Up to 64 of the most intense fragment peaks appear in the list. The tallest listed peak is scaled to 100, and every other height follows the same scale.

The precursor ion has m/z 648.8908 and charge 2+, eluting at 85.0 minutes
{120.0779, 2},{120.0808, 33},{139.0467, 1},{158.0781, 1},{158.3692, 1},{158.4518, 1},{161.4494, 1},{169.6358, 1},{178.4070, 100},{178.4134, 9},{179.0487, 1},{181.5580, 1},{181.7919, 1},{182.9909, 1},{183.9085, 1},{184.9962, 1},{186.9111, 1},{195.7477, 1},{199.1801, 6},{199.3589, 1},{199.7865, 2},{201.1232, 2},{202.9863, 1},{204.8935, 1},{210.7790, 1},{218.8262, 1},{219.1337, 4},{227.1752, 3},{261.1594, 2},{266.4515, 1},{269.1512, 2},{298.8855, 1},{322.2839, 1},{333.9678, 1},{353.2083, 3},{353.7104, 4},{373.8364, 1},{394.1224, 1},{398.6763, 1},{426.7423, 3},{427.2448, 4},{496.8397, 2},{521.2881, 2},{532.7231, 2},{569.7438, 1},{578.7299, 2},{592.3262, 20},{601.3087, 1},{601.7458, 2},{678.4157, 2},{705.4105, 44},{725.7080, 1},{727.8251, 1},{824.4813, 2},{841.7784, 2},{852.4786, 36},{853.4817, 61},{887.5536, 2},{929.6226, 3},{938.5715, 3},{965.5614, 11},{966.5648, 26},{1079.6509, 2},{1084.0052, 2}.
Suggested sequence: (+304.21)-SEALFLLLS
ID confidence: 99%
Runners-up: none
Elemental formula: C55[13C]7H102N10[15N]2O17 | Mass error: +0.7 ppm | Share of listed intensity explained: 35% | Bond coverage: 6 of 8 | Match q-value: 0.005 | Organism: Homo sapiens | Precursor neutral mass: 1295.767 Da
Fragment annotation: {"219.13": "y2", "521.29": "b2", "592.33": "b3", "705.41": "b4", "852.48": "b5", "965.56": "b6", "201.12": "y2-H2O", "824.48": "a5", "120.08": "imm F"}

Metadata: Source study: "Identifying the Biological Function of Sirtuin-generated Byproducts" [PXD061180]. Origin (species): Homo sapiens. Sample details: strain: HCT116; material: cell lysate; extract: soluble fraction after 48-58 °C heat gradient; multiplexed treatments: water control, O-acetyl-ADP-ribose, ADP-ribose, nicotinamide, NAD, AMP (1 mM each). Proteins were subjected to digestion with trypsin. The mass spectrometer used was Orbitrap Fusion Lumos, with HCD as the fragmentation method.